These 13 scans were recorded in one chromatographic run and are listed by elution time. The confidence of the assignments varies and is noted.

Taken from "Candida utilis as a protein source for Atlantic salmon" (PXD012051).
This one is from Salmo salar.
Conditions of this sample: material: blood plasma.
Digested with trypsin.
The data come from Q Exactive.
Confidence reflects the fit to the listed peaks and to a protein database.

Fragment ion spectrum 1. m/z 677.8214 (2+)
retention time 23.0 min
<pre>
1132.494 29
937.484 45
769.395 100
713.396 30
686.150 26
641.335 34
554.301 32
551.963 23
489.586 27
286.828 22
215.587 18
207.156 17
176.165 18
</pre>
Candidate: SGESGPAGASGPAGPR
How sure: 0.90
Interpreted peaks: y_6+ = 554.301 | y_7+ = 641.335 | y_9+ = 769.395 | y_11+ = 937.484

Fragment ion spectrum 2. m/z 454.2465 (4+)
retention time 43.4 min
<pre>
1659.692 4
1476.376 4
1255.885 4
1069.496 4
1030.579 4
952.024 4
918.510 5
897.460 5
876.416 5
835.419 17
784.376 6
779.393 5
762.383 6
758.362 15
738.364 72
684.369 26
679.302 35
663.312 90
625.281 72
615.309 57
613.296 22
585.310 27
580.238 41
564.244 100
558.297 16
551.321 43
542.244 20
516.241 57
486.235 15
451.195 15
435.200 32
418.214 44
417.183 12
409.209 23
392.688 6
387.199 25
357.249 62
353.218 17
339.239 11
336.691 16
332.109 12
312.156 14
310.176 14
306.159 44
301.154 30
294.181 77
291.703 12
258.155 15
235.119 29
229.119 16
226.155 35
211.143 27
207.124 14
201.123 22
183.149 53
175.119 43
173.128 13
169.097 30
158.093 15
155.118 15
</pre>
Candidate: (+26)-VGEPHTHLDGYPKPLK
How sure: 0.35
Alternatives: something unlisted 0.65
Interpreted peaks: a_2+ = 155.118 | y_5++ = 291.703 | b_3+ = 312.156 | y_3-H2O+ = 339.239 | y_3+ = 357.249 | b_7++ = 392.688 | b_4+ = 409.209 | b_7+ = 784.376 | b_8+ = 897.460 | y_9+ = 1030.579 | b_10+ = 1069.496

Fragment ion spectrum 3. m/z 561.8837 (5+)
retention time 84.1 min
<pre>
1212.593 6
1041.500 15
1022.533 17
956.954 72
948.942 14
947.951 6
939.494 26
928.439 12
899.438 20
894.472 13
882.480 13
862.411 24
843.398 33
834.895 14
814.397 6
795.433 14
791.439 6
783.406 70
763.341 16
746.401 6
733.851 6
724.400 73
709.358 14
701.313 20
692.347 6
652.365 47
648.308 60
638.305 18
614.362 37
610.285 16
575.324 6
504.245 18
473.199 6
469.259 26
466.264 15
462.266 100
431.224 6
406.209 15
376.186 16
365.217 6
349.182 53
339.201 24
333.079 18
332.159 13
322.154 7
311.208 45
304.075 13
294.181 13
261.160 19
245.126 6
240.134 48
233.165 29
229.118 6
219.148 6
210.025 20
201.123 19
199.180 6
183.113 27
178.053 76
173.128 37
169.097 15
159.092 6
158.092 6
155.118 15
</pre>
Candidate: HKTDLNFENLKGGDDLDPAYVLSSR with an M+1 precursor
How sure: 0.90
Interpreted peaks: y_1-NH3+ = 158.092 | y_2-NH3+ = 245.126 | y_3-NH3+ = 332.159 | y_3+ = 349.182 | y_4+ = 462.266 | int. LNFE = 504.245 | b_17+++ = 638.305 | b_6+ = 709.358 | y_6+ = 724.400 | y_7+ = 795.433 | b_16++ = 899.438 | b_17-H2O++ = 947.951 | b_17++ = 956.954 | b_10+ = 1212.593

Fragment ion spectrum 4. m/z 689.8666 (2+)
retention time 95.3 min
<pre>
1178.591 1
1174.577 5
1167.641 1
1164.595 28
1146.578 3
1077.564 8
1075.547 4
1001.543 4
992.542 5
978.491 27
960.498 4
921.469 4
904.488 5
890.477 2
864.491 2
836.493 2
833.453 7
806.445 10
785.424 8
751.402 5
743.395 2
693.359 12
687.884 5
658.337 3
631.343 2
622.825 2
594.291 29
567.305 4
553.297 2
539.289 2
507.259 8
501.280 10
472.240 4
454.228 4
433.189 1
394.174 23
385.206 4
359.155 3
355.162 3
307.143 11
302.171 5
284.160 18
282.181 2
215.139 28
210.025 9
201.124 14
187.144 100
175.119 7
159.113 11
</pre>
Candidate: ISTVVRMKQ(deam)C(cam)R
How sure: 0.40
Alternatives: ISTVVR(cit)MKQC(cam)R 0.05; something unlisted 0.55
These differ only in where the modification sits.
Interpreted peaks, taking the likeliest candidate: y_1+ = 175.119 | b_2+ = 201.124 | b_3-H2O+ = 284.160 | b_3+ = 302.171 | y_8++ = 539.289 | b_10-NH3++ = 594.291 | y_7+ = 978.491 | y_8+ = 1077.564

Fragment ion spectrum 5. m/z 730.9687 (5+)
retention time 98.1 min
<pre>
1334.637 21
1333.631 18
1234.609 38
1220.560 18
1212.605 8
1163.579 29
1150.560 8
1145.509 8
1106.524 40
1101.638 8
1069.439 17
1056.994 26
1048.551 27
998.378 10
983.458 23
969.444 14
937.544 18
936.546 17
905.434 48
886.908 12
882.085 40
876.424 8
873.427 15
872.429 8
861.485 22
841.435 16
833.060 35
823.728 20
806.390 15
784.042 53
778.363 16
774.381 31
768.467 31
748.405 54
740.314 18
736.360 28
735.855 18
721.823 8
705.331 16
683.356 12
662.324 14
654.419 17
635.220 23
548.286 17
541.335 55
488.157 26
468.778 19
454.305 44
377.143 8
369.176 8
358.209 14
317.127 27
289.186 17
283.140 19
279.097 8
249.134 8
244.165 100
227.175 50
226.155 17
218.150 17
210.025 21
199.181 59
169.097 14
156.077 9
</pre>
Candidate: YDVLRDSNAGELHVSDGHFVHFFAPANLSPLPK with an M+1 precursor
How sure: 0.90
Interpreted peaks: y_2-H2O+ = 226.155 | y_2+ = 244.165 | b_2+ = 279.097 | int. PAN = 283.140 | y_4+ = 454.305 | y_9++ = 468.778 | y_5+ = 541.335 | y_6+ = 654.419 | b_13++ = 735.855 | b_13++ iso1 = 736.360 | y_7+ = 768.467 | b_24+++ = 905.434 | y_9+ = 936.546 | y_9+ iso1 = 937.544 | b_18++ = 983.458 | b_19++ = 1056.994 | b_20++ = 1106.524 | b_11+ = 1220.560 | b_12+ = 1333.631 | b_12+ iso1 = 1334.637

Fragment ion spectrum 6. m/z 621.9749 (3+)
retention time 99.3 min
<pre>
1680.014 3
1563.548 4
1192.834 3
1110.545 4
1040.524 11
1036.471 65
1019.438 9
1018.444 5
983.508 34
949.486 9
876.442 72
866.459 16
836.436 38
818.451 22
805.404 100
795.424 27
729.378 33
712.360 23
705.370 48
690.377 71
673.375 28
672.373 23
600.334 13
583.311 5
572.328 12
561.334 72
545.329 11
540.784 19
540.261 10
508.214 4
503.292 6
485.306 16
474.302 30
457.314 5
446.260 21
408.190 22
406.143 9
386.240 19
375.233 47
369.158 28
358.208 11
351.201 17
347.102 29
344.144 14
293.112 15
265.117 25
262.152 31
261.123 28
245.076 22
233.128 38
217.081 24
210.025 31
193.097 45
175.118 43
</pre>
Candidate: (carb)-KTLVDEVC(cam)ADESVLSR
How sure: 0.85
Alternatives: something unlisted 0.15
Interpreted peaks: y_1+ = 175.118 | int. ES = 217.081 | int. DE = 245.076 | y_2+ = 262.152 | int. VDE = 344.144 | int. C(cam)AD = 347.102 | y_3-NH3+ = 358.208 | y_3+ = 375.233 | b_3+ = 386.240 | a_4+ = 457.314 | y_4+ = 474.302 | b_4+ = 485.306 | y_5+ = 561.334 | b_5-NH3+ = 583.311 | b_5+ = 600.334 | y_6-H2O+ = 672.373 | y_6+ = 690.377 | b_6+ = 729.378 | y_7+ = 805.404 | y_8+ = 876.442 | y_9-NH3+ = 1019.438 | y_9+ = 1036.471

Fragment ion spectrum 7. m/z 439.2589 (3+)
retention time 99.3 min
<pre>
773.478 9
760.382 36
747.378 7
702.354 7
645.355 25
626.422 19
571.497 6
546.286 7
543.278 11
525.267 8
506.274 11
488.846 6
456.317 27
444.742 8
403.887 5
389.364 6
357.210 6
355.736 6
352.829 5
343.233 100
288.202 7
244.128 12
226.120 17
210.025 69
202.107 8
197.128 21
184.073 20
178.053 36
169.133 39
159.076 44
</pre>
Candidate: DADKIFGLLPVK
How sure: 0.90
Interpreted peaks: a_2+ = 159.076 | y_3+ = 343.233 | int. DKI = 357.210 | y_4+ = 456.317 | b_5-H2O+ = 525.267 | b_5+ = 543.278 | y_6+ = 626.422 | b_7+ = 747.378 | y_7+ = 773.478

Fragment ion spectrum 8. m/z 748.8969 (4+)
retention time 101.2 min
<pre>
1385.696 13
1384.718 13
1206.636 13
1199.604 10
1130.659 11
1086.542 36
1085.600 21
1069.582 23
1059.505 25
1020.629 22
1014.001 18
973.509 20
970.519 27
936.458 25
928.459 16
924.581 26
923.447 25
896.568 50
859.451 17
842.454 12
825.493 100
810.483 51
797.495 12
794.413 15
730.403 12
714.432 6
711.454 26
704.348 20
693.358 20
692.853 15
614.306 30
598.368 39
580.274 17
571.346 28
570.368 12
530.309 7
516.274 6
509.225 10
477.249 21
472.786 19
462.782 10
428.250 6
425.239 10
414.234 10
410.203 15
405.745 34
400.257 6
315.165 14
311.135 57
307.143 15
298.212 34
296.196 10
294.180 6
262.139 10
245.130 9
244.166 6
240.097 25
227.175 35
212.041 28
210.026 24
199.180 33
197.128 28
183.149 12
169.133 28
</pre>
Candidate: RGIISALNVPVVEENNNIMNTVHGLC(cam)K with an M+1 precursor
How sure: 0.85
Alternatives: something unlisted 0.15
Interpreted peaks: int. VPV = 296.196 | y_2+ = 307.143 | int. NTV = 315.165 | int. PVVE = 425.239 | b_9++ = 462.782 | y_4+ = 477.249 | a_6+ = 570.368 | b_6+ = 598.368 | y_5+ = 614.306 | b_7+ = 711.454 | a_8+ = 797.495 | b_8+ = 825.493 | y_8+ = 928.459 | y_9+ = 1059.505

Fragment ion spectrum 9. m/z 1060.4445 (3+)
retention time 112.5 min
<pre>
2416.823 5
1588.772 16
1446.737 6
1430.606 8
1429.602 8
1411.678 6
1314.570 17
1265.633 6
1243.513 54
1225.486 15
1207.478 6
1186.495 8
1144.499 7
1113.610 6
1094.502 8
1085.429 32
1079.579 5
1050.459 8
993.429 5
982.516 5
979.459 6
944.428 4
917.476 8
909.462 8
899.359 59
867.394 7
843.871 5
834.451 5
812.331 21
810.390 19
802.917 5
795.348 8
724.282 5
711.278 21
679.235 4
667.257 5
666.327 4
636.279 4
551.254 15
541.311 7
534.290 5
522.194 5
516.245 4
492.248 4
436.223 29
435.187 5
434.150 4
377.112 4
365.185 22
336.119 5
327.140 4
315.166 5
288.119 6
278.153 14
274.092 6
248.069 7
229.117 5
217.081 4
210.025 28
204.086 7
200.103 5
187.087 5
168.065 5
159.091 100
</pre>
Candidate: AKDYTSEAIDGYWSC(cam)WGTWSTC(cam)DASMK with an M+3 precursor
How sure: 0.99
Interpreted peaks: imm. W = 159.091 | int. SE = 217.081 | int. ID = 229.117 | int. SC(cam) = 248.069 | y_2+ = 278.153 | int. SEA = 288.119 | b_3+ = 315.166 | int. DGY = 336.119 | y_3+ = 365.185 | int. TC(cam)D = 377.112 | int. WSC(cam) = 434.150 | y_4+ = 436.223 | y_5+ = 551.254 | y_6+ = 711.278 | b_7+ = 795.348 | y_7+ = 812.331 | y_8+ = 899.359 | b_9+ = 979.459 | y_9+ = 1085.429 | b_10+ = 1094.502 | y_10+ = 1186.495 | y_11-H2O+ = 1225.486 | y_11+ = 1243.513 | b_12+ = 1314.570 | y_12+ = 1429.602 | y_12+ iso1 = 1430.606

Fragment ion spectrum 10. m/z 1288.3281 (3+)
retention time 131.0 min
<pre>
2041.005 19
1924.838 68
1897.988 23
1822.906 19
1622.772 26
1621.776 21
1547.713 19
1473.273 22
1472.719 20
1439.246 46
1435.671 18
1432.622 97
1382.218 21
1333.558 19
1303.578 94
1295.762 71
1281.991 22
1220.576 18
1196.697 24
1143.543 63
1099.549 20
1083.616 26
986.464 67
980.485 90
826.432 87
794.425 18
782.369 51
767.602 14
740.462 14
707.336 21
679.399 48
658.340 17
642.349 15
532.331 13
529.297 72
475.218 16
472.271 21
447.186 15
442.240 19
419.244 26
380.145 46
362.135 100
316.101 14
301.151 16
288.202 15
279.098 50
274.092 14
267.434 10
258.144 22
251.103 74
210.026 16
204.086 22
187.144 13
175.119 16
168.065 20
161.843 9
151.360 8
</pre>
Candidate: GRIDTVVQTLLVEAEGTQETVSHN(deam)ALLC(cam)PAEGPVEK with an M+1 precursor
How sure: 0.70
Alternatives: GRIDTVVQTLLVEAEGTQETVSHNALLC(cam)PAEGPVEK with an M+2 precursor 0.15; something unlisted 0.15
The 1 Da shift has two readings: isotope or deamidation.
Interpreted peaks, taking the likeliest candidate: y_2-H2O+ = 258.144 | b_4+ = 442.240 | y_4+ = 472.271 | y_5+ = 529.297 | b_6+ = 642.349 | y_6+ = 658.340 | y_8+ = 826.432 | y_9+ = 986.464 | b_10+ = 1083.616 | y_10+ = 1099.549 | b_11+ = 1196.697 | p-H2O+++ = 1281.991 | b_12+ = 1295.762 | b_26++ = 1382.218 | y_15+ = 1622.772 | y_17+ = 1822.906

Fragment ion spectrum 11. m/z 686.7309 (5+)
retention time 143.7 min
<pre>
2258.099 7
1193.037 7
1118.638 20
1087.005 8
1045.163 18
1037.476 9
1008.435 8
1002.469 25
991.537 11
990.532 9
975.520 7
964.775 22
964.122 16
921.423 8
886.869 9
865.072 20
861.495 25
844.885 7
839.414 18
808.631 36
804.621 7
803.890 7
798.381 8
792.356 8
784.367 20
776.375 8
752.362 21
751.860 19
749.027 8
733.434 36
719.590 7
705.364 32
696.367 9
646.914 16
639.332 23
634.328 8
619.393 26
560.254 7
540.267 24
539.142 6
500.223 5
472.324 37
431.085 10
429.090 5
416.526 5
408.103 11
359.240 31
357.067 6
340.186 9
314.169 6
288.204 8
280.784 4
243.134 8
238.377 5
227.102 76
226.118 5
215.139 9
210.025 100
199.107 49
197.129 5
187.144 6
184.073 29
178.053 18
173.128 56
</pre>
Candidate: VTPEIEAVAEFAVAQLGDC(cam)TGDKEQNFLALR with a calcium ion in place of two protons (+37.947 Da) (unlocalised)
How sure: 0.40
Alternatives: something unlisted 0.60
Interpreted peaks: a_2+ = 173.128 | y_2+ = 288.204 | int. IEA = 314.169 | int. PEI = 340.186 | y_3+ = 359.240 | y_4+ = 472.324 | int. PEIEA = 540.267 | y_5+ = 619.393 | int. PEIEAV = 639.332 | y_12++ = 696.367 | y_6+ = 733.434 | y_13++ = 776.375 | y_7+ = 861.495 | y_26+++ = 964.122 | y_8+ = 990.532 | y_8+ iso1 = 991.537 | y_18++ = 1037.476 | y_19++ = 1087.005 | y_9+ = 1118.638

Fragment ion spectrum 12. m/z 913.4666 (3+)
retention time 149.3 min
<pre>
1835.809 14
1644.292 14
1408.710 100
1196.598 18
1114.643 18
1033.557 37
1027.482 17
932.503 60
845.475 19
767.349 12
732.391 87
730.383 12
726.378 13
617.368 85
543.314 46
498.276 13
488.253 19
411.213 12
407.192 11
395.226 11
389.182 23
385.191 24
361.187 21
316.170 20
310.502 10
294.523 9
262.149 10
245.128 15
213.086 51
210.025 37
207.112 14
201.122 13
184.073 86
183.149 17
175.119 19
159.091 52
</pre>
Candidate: MAILDVSLPSGFVPDYTSLN(deam)ELLSR
How sure: 0.90
Interpreted peaks: y_1+ = 175.119 | int. SL = 201.122 | int. PD = 213.086 | y_2-NH3+ = 245.128 | y_2+ = 262.149 | b_3+ = 316.170 | int. PSGF = 389.182 | int. PSGFV = 488.253 | y_5+ = 617.368 | b_7+ = 730.383 | y_6+ = 732.391 | y_7+ = 845.475 | y_8+ = 932.503 | y_9+ = 1033.557 | y_10+ = 1196.598 | y_12+ = 1408.710

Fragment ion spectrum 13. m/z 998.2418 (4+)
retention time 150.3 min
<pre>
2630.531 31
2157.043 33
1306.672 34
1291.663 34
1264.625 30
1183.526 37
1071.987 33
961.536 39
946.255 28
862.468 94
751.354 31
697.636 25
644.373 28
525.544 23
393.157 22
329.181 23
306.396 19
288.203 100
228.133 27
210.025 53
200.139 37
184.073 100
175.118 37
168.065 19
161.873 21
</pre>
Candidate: NITPEEEVPEAETMLKDDTIAAAAAADTEVFAAAVDIR with an M+2 precursor
How sure: 0.60
Alternatives: something unlisted 0.40
Interpreted peaks: y_1+ = 175.118 | a_2+ = 200.139 | b_2+ = 228.133 | y_2+ = 288.203 | b_3+ = 329.181 | y_6+ = 644.373 | y_8+ = 862.468 | y_9+ = 961.536 | b_19++ = 1071.987 | y_12+ = 1306.672